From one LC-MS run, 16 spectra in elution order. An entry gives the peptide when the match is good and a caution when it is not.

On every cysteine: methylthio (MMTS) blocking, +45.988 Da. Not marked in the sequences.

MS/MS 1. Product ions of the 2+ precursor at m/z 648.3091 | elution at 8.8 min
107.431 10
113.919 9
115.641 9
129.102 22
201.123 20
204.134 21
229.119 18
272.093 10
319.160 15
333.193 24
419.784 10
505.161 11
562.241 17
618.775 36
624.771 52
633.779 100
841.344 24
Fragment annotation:
  204.134 y(2) +GK
  319.160 y(3) +D
  562.241 y(5) +DQ
  229.119 b(2) +EV
  129.102 y(1)-H2O
  201.123 a(2)
Likeliest peptide: EVILCKDQDGK picked at isotope +2
ID confidence: low, 55%
Alternative assignments: EVILCKDQ[Deamidated]DGK picked at isotope +1 - very low, 10%
Deamidation and a 13C precursor both add about 1 Da.
Neutral mass: 1294.604 Da (M+2 peak)

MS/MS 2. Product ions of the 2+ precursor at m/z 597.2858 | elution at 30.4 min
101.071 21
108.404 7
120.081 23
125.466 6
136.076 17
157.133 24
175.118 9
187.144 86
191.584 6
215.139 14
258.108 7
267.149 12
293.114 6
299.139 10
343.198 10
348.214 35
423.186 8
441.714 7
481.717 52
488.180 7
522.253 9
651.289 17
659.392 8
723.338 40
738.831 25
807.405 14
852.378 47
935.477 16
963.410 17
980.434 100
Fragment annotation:
  175.118 y(1) +R
  423.186 y(3) +VC
  522.253 y(4) +V
  651.289 y(5) +E
  215.139 b(2) +TI
  343.198 b(3) +Q
  187.144 a(2)
  101.071 immonium Q
Likeliest peptide: TIQEAEVVCR
ID confidence: high, 90%
Molecular formula: C48H84N14O17S2
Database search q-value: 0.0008
Source protein: Scavenger receptor cysteine-rich domain-containing protein DMBT1 (DMBT1, Q9UGM3)
Protein's organism: Homo sapiens
Neutral mass: 1192.557 Da

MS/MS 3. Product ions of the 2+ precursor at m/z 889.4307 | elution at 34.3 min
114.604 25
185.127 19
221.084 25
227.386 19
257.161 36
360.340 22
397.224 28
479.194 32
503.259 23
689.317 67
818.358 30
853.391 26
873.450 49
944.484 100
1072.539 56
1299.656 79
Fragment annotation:
  503.259 y(4)
  689.317 y(6) +AD
  873.450 y(8) +AI
  944.484 y(9) +A
  1072.539 y(10) +Q
  1299.656 y(12) +NL
  257.161 b(2) +KQ
  185.127 int(AI)
Likeliest peptide: KQCANLQAAIADAEQR picked at isotope +2
ID confidence: high, 90%
Molecular formula: C71H122N24O25S2
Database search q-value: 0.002
Neutral mass: 1776.847 Da (M+2 peak)

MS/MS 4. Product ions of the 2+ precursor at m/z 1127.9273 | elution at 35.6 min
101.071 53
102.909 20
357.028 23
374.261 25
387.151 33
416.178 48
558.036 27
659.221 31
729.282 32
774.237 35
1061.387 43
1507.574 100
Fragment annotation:
  659.221 y(5)
  774.237 y(6) +D
  1061.387 y(9) +SSL
  1507.574 y(13)
  416.178 b(4)
  729.282 b(7)-H2O
  387.151 int(QEE)
  101.071 immonium Q
Likeliest peptide: ASQEEDSPDSFSSLDSEM[Oxidation]CK picked at isotope +1
ID confidence: high, 90%
Molecular formula: C88H136N22O41S3
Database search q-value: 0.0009
Source protein: Serine protease inhibitor Kazal-type 5 (SPINK5, Q9NQ38)
Protein's organism: Homo sapiens
Neutral mass: 2253.840 Da (M+1 peak)

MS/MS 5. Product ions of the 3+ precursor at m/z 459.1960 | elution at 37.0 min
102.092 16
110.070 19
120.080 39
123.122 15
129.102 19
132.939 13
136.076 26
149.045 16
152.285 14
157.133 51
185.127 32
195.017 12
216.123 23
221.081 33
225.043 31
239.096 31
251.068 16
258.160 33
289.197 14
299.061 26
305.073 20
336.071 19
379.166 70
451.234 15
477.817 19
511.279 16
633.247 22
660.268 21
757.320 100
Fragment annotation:
  511.279 y(4)
  660.268 y(5) +C
  757.320 y(6) +P
  379.166 y(6)²⁺
  185.127 b(2) +AL
  157.133 a(2)
  110.070 immonium H
Likeliest peptide: ALVCADPCQAHR
ID confidence: moderate, 80%
Neutral mass: 1374.566 Da

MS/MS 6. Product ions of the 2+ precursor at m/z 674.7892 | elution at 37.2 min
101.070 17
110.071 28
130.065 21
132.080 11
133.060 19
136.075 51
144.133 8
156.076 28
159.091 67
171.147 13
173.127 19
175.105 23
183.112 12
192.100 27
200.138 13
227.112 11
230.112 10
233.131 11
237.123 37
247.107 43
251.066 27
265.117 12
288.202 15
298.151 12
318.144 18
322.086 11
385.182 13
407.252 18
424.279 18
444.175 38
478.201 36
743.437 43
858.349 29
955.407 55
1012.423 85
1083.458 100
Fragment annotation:
  288.202 y(2) +IR
  858.349 y(6)
  955.407 y(7) +P
  478.201 y(7)²⁺
  1012.423 y(8) +G
  1083.458 y(9) +A
  265.117 b(2) +YT
  247.107 b(2)-H2O
  318.144 b(3)-H2O
  237.123 a(2)
  230.112 int(TAG)
  136.075 immonium Y
Likeliest peptide: YTAGPYECEIR picked at isotope +1
ID confidence: very high, 99%
Molecular formula: C58H86N14O19S2
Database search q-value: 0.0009
Neutral mass: 1347.564 Da (M+1 peak)

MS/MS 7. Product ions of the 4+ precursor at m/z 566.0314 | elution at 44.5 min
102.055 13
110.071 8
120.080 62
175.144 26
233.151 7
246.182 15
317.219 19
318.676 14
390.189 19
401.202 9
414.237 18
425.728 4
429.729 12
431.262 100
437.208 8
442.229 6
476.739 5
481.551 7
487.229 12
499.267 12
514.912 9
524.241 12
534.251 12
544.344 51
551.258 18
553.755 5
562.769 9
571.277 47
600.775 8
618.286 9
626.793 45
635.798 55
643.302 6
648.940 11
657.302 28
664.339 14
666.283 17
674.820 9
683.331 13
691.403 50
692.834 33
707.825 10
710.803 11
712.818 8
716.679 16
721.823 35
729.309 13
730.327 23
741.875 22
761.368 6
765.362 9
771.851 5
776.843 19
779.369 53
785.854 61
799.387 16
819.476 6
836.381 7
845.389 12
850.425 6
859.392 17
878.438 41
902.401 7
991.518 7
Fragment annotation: -
Likeliest peptide: unassigned
Neutral mass: 2260.096 Da

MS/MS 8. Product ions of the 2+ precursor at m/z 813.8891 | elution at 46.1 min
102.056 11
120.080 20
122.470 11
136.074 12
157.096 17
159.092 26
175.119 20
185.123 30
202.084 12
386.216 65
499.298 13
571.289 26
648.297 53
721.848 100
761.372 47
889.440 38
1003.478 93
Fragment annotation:
  175.119 y(1) +R
  386.216 y(3) +PN
  499.298 y(4) +L
  648.297 y(5) +C
  761.372 y(6) +I
  889.440 y(7) +Q
  1003.478 y(8) +N
  721.848 y(12)²⁺
  157.096 a(2)
Likeliest peptide: PSPDNLNQICLPNR
ID confidence: very high, 99%
Molecular formula: C67H111N21O22S2
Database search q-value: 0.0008
Source protein: Extracellular matrix protein 1 (ECM1, Q16610)
Protein's organism: Homo sapiens
Neutral mass: 1625.764 Da

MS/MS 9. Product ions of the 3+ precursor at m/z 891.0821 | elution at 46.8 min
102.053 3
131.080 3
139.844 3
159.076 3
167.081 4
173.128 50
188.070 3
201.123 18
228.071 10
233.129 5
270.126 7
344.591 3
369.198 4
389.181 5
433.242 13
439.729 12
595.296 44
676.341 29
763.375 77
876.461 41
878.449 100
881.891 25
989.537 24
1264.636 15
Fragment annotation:
  369.198 y(3) +HGR
  595.296 y(5) +PE
  878.449 y(8) +PSV
  439.729 y(8)²⁺
  1264.636 y(12)
  201.123 b(2) +TV
  173.128 a(2)
  131.080 int(SA-CO)
  159.076 int(SA)
Likeliest peptide: TVSAEALESQELCGTEVPSVPEHGR
ID confidence: low, 60%
Neutral mass: 2670.224 Da

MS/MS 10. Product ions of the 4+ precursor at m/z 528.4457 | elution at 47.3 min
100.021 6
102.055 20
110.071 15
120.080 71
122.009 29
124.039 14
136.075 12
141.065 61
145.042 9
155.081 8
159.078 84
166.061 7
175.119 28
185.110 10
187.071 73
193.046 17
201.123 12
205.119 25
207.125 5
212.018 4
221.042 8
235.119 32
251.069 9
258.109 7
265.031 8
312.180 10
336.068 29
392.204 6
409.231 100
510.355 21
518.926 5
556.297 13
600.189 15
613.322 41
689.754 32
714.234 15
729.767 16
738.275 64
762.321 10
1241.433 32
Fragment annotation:
  175.119 y(1) +R
  312.180 y(2) +H
  409.231 y(3) +P
  205.119 y(3)²⁺
  556.297 y(4) +F
  613.322 y(5) +G
  762.321 y(6) +C
  1241.433 y(10)
  689.754 y(11)²⁺ +H
  738.275 y(12)²⁺ +P
  187.071 b(2) +GE
  258.109 b(3) +A
  392.204 y(3)-NH3
  729.767 y(12)-NH3²⁺
  159.078 a(2)
  193.046 int(AC-CO)
  207.125 int(PH-CO)
  221.042 int(AC)
  235.119 int(PH)
  265.031 int(CD)
  336.068 int(ACD)
  600.189 int(PHCTD)
  714.234 int(PHCTDN)
  102.055 immonium E
  110.071 immonium H
  120.080 immonium F
Likeliest peptide: GEACDIPHCTDNCGFPHR picked at isotope +1
ID confidence: very high, 99%
Molecular formula: C83H124N26O27S6
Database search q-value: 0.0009
Source protein: Attractin (ATRN, O75882)
Protein's organism: Homo sapiens
Neutral mass: 2109.754 Da (M+1 peak)

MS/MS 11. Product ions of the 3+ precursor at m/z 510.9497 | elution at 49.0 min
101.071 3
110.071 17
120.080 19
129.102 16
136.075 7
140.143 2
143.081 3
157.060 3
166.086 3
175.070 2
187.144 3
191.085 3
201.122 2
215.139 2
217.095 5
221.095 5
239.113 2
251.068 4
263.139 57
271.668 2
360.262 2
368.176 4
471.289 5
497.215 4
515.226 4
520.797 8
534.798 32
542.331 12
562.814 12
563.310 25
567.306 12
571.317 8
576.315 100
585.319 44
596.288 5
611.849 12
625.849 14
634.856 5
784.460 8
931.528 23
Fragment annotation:
  166.086 y(1) +F
  263.139 y(2) +P
  471.289 b(4)
  542.331 b(5) +A
  271.668 b(5)²⁺
  784.460 b(7) +LE
  931.528 b(8) +F
  534.798 b(9)²⁺ +H
  585.319 b(10)²⁺ +T
  634.856 b(11)²⁺ +V
  576.315 b(10)-H2O²⁺
  625.849 b(11)-H2O²⁺
  187.144 int(TL-CO)
  201.122 int(TV)
  215.139 int(TL)
  239.113 int(HT)
  515.226 int(EFHT)
  101.071 immonium Q
  110.071 immonium H
  120.080 immonium F
Likeliest peptide: KTLQALEFHTVPF
ID confidence: very high, 99%
Molecular formula: C73H111N17O19
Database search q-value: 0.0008
Source protein: Galectin-3-binding protein (LGALS3BP, Q08380)
Protein's organism: Homo sapiens
Neutral mass: 1529.827 Da

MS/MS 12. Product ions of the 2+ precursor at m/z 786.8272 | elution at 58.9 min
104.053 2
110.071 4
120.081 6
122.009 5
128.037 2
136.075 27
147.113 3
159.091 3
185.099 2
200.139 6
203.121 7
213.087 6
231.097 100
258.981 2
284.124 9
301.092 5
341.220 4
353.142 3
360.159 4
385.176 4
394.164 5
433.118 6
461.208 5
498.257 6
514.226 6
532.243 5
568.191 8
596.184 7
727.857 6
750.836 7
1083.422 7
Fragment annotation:
  231.097 y(2) +PD
  394.164 y(3) +Y
  360.159 b(3) +MVE
  461.208 b(4) +T
  532.243 b(5) +A
  213.087 y(2)-H2O
  596.184 y(5)-H2O
  203.121 a(2)
  284.124 int(PDA)
  433.118 int(PDAC)
  104.053 immonium M
  136.075 immonium Y
Likeliest peptide: MVETALTPDACYPD picked at isotope +1
ID confidence: high, 90%
Molecular formula: C66H102N14O24S3
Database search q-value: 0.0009
Source protein: Immunoglobulin J chain (JCHAIN, P01591)
Protein's organism: Homo sapiens
Neutral mass: 1571.640 Da (M+1 peak)

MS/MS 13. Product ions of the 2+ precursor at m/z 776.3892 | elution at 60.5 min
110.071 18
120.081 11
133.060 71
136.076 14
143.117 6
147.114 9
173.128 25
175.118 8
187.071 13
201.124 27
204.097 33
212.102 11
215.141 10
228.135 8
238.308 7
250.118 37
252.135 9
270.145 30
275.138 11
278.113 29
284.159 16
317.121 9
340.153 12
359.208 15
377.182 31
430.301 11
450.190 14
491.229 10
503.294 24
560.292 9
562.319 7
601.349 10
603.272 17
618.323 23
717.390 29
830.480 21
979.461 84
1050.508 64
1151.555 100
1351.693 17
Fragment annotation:
  175.118 y(1) +R
  503.294 y(4) +QSL
  618.323 y(5) +D
  717.390 y(6) +V
  830.480 y(7) +L
  979.461 y(8) +C
  1050.508 y(9) +A
  1151.555 y(10) +T
  201.124 b(2) +VT
  270.145 b(3)-H2O
  173.128 a(2)
  215.141 int(LT)
Likeliest peptide: VTSLTACLVDQSLR
ID confidence: high, 90%
Molecular formula: C64H114N18O22S2
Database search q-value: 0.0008
Source protein: Thy-1 membrane glycoprotein (THY1, P04216)
Protein's organism: Homo sapiens
Neutral mass: 1550.764 Da

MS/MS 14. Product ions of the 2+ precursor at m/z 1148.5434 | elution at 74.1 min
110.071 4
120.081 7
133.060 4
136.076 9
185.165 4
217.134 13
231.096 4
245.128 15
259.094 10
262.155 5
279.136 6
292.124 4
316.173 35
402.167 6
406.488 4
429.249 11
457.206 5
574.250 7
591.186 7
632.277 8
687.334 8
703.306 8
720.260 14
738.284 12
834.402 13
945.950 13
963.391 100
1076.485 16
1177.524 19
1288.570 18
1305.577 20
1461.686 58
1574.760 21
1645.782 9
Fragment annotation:
  738.284 y(6)
  963.391 y(8) +PQ
  1076.485 y(9) +L
  1177.524 y(10) +T
  1305.577 y(11) +Q
  1461.686 y(13) +GV
  1574.760 y(14) +L
  1645.782 y(15) +A
  259.094 b(2) +EE
  834.402 b(7)
  720.260 y(6)-H2O
  1288.570 y(11)-NH3
  632.277 b(5)-H2O
  703.306 b(6)-H2O
  231.096 a(2)
  217.134 int(FP-CO)
  245.128 int(FP)
  429.249 int(PFAL)
  120.081 immonium F
Likeliest peptide: EEFPFALGVQTLPQTCDEPK picked at isotope +1
ID confidence: high, 90%
Molecular formula: C102H155N23O33S2
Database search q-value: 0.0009
Source protein: Alpha-2-macroglobulin (A2M, P01023)
Protein's organism: Homo sapiens
Neutral mass: 2295.072 Da (M+1 peak)

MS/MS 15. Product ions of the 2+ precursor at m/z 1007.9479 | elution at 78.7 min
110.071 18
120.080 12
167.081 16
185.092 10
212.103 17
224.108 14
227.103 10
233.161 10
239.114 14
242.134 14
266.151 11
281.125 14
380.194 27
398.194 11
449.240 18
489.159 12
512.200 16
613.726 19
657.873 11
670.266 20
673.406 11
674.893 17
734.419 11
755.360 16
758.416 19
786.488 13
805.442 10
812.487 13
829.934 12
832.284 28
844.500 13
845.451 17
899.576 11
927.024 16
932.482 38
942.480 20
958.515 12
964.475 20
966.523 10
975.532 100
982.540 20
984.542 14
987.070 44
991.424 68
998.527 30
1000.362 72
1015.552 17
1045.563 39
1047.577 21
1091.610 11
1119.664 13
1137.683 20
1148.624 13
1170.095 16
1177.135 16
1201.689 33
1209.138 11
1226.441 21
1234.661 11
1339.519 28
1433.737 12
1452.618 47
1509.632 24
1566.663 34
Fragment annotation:
  449.240 y(4)
  1015.552 y(10)
  239.114 b(2) +TH
  489.159 b(4) +TC
  1000.362 b(9)
  1226.441 b(11) +PE
  613.726 b(11)²⁺
  1339.519 b(12) +L
  670.266 b(12)²⁺
  1452.618 b(13) +L
  1509.632 b(14) +G
  1566.663 b(15) +G
  212.103 int(GGP)
  266.151 int(PAP)
  512.200 int(PPCPA)
  110.071 immonium H
  120.080 immonium F
Likeliest peptide: THTCPPCPAPELLGGPSVF
ID confidence: high, 90%
Molecular formula: C88H135N21O25S4
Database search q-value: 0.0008
Neutral mass: 2013.881 Da

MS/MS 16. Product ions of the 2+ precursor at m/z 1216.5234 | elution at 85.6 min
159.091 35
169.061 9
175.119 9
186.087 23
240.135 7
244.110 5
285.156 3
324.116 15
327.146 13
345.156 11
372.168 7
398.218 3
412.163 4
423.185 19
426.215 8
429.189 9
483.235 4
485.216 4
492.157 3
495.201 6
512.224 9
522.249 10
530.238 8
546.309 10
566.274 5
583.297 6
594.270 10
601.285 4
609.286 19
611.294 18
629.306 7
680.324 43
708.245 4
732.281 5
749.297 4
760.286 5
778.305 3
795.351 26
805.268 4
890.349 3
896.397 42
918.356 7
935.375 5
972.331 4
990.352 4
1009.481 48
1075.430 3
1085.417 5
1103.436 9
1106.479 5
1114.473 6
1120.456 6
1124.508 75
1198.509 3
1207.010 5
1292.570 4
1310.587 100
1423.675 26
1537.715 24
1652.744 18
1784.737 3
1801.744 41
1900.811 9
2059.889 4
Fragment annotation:
  175.119 y(1) +R
  324.116 y(2) +C
  423.185 y(3) +V
  522.249 y(4) +V
  609.286 y(5) +S
  680.324 y(6) +A
  795.351 y(7) +D
  896.397 y(8) +T
  1009.481 y(9) +L
  1124.508 y(10) +D
  1310.587 y(11) +W
  1423.675 y(12) +L
  1537.715 y(13) +N
  1652.744 y(14) +D
  1801.744 y(15) +C
  1900.811 y(16) +V
  186.087 b(2) +GQ
  372.168 b(3) +W
  429.189 b(4) +G
  530.238 b(5) +T
  629.306 b(6) +V
  778.305 b(7) +C
  1120.456 b(10) +DNL
  1292.570 y(11)-H2O
  1114.473 y(19)-NH3²⁺
  169.061 b(2)-NH3
  412.163 b(4)-NH3
  512.224 b(5)-H2O
  611.294 b(6)-H2O
  760.286 b(7)-H2O
  990.352 b(9)-NH3
  1103.436 b(10)-NH3
  1207.010 precursor-NH3²⁺
  244.110 int(WG)
  327.146 int(WGT-H2O)
  345.156 int(WGT)
  492.157 int(CDNL)
  159.091 immonium W
Likeliest peptide: GQWGTVCDNLWDLTDASVVCR picked at isotope +2
ID confidence: very high, 99%
Molecular formula: C102H156N28O33S4
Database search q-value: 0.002
Source protein: Galectin-3-binding protein (LGALS3BP, Q08380)
Protein's organism: Homo sapiens
Neutral mass: 2431.032 Da (M+2 peak)

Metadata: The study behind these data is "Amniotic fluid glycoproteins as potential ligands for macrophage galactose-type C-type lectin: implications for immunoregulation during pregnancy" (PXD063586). Sample source (organism): Homo sapiens. The study tests whether human amniotic fluid glycoproteins bind the macrophage galactose-type C-type lectin (MGL, CLEC10A), a possible immunoregulatory route during pregnancy. Amniotic fluid proteins were isolated by MGL pull-down and by the GalNAc-binding lectins WFL and VVL, and identified by LC-MS/MS. MGL-isolated proteins were also separated by gel into fractions. Experimental condition: material: amniotic fluid. The protease here was trypsin. Tandem mass spectra were obtained on Orbitrap Exploris 480.